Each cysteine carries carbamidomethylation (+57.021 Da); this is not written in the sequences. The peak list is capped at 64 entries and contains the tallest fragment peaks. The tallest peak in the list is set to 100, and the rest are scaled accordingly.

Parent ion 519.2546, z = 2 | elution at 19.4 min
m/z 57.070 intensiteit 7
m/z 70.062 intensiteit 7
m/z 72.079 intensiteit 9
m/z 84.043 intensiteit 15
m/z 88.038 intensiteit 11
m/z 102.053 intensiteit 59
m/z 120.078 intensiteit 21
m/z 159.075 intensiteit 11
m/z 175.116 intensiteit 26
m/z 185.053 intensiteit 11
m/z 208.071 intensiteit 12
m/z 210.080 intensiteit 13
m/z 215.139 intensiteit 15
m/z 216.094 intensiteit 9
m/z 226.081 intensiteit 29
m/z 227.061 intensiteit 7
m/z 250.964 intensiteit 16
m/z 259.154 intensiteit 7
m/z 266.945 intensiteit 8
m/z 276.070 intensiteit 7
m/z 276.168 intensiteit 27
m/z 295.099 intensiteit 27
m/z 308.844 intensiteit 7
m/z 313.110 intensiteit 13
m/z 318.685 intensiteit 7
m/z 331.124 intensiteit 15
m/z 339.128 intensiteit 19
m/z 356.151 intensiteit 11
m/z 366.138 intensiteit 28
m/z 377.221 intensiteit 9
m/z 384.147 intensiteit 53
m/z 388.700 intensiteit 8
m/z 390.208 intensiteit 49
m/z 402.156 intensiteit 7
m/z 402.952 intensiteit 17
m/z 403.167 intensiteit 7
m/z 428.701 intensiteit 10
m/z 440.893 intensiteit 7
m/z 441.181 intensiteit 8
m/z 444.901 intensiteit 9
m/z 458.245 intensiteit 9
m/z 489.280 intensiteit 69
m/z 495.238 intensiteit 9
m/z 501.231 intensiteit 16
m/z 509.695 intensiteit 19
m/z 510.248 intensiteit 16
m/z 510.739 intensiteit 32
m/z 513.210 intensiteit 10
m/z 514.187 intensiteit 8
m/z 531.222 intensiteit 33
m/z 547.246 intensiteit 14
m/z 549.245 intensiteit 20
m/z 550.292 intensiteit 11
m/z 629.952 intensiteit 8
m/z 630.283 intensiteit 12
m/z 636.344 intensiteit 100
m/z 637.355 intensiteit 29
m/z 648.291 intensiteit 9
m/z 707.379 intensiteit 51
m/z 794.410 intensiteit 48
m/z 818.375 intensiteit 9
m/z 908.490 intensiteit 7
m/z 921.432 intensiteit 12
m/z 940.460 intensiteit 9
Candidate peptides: {"ENSAFVNTR": "99%"}
PTMs: none
Molecular formula: C43H68N14O16
Calculated mass: 1036.4938 Da
Explained intensity: 61%
Cleavages seen: 7 of 8
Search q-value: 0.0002
From protein: SHSP domain-containing protein (L484_006034, W9QP55)
Precursor neutral mass: 1036.495 Da
Stretches of unproven order: E1-N2
Annotated peaks:
m/z 57.070 intensiteit 7 = none
m/z 70.062 intensiteit 7 = none
m/z 72.079 intensiteit 9 = imm(V)
m/z 84.043 intensiteit 15 = imm(E-H2O)
m/z 88.038 intensiteit 11 = none
m/z 102.053 intensiteit 59 = a1
m/z 120.078 intensiteit 21 = imm(F)
m/z 159.075 intensiteit 11 = SA internal
m/z 175.116 intensiteit 26 = y1
m/z 185.053 intensiteit 11 = none
m/z 208.071 intensiteit 12 = none
m/z 210.080 intensiteit 13 = none
m/z 215.139 intensiteit 15 = none
m/z 216.094 intensiteit 9 = a2
m/z 226.081 intensiteit 29 = b2-H2O
m/z 227.061 intensiteit 7 = b2-NH3
m/z 250.964 intensiteit 16 = none
m/z 259.154 intensiteit 7 = none
m/z 266.945 intensiteit 8 = none
m/z 276.070 intensiteit 7 = none
m/z 276.168 intensiteit 27 = y2
m/z 295.099 intensiteit 27 = none
m/z 308.844 intensiteit 7 = none
m/z 313.110 intensiteit 13 = b3-H2O
m/z 318.685 intensiteit 7 = none
m/z 331.124 intensiteit 15 = b3
m/z 339.128 intensiteit 19 = none
m/z 356.151 intensiteit 11 = none
m/z 366.138 intensiteit 28 = none
m/z 377.221 intensiteit 9 = none
m/z 384.147 intensiteit 53 = b4-H2O
m/z 388.700 intensiteit 8 = y7-H2O^2
m/z 390.208 intensiteit 49 = y3
m/z 402.156 intensiteit 7 = b4
m/z 402.952 intensiteit 17 = none
m/z 403.167 intensiteit 7 = none
m/z 428.701 intensiteit 10 = none
m/z 440.893 intensiteit 7 = none
m/z 441.181 intensiteit 8 = none
m/z 444.901 intensiteit 9 = none
m/z 458.245 intensiteit 9 = none
m/z 489.280 intensiteit 69 = y4
m/z 495.238 intensiteit 9 = none
m/z 501.231 intensiteit 16 = none
m/z 509.695 intensiteit 19 = none
m/z 510.248 intensiteit 16 = precursor-H2O^2
m/z 510.739 intensiteit 32 = precursor-NH3^2
m/z 513.210 intensiteit 10 = none
m/z 514.187 intensiteit 8 = none
m/z 531.222 intensiteit 33 = b5-H2O
m/z 547.246 intensiteit 14 = none
m/z 549.245 intensiteit 20 = none
m/z 550.292 intensiteit 11 = none
m/z 629.952 intensiteit 8 = none
m/z 630.283 intensiteit 12 = b6-H2O
m/z 636.344 intensiteit 100 = y5
m/z 637.355 intensiteit 29 = none
m/z 648.291 intensiteit 9 = b6
m/z 707.379 intensiteit 51 = y6
m/z 794.410 intensiteit 48 = y7
m/z 818.375 intensiteit 9 = none
m/z 908.490 intensiteit 7 = none
m/z 921.432 intensiteit 12 = none
m/z 940.460 intensiteit 9 = none

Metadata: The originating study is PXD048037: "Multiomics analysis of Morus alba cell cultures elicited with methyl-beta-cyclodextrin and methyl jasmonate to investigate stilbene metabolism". Material from Morus alba was analysed. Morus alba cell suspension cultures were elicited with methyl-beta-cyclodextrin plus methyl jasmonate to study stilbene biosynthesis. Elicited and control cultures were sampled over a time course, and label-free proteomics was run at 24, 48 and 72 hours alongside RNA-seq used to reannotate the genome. Conditions of this sample: material: suspension culture cells; extract: total protein, phenol extraction, tryptic digest; time: 72 h. Protein cleavage by trypsin. These are CID spectra acquired on 6550 iFunnel Q-TOF LC/MS.